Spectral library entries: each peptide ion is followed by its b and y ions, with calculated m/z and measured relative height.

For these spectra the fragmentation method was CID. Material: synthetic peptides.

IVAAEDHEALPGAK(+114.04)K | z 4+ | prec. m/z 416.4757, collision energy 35
147.113	2	y1
213.160	22	b2
284.197	2	b3
307.685	100	y5++
355.234	1	b4
364.227	3	y6++
389.251	3	y2
393.875	2	y10+++
399.745	3	y7++
460.288	9	y3
468.725	9	b9++
484.277	68	b5
517.309	36	y4
525.267	5	b10++
532.796	2	y9++
602.304	1	b12++
614.362	30	y5
654.831	4	y11++
690.349	2	y12++
725.868	5	y13++
936.442	3	b9

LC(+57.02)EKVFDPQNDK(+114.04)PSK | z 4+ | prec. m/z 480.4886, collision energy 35
147.113	4	y1
166.102	2	y3++
230.126	3	y5+++
234.145	6	y2
274.122	12	b2
287.171	11	y4++
315.668	2	b5++
331.198	97	y3
343.177	3	y8+++
344.685	6	y5++
381.519	1	y9+++
389.202	6	b6++
401.706	7	y6++
403.165	5	b3
430.542	4	y10+++
446.715	75	b7++
463.565	8	y11+++
495.242	3	b8++
506.263	6	y12+++
514.262	100	y8++
530.252	46	b12+++
549.278	21	y13+++
559.271	27	b9++
562.603	3	b13+++
571.775	10	y9++
573.336	28	y4
591.614	7	b14+++
602.621	40	y14+++
616.292	13	b10++
630.328	6	b5
645.310	7	y10++
673.806	8	b11++
688.362	10	y5
694.844	4	y11++
777.396	8	b6
794.875	1	b12++
802.405	11	y6
892.423	17	b7

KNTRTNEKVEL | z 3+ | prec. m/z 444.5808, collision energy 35
243.145	11	b2
344.193	3	b3
360.213	17	y3
366.200	14	y6++
422.717	9	b7++
486.765	9	b8++
488.308	3	y4
536.299	26	b9++
545.299	17	y9++
601.342	34	b5
602.320	100	y10++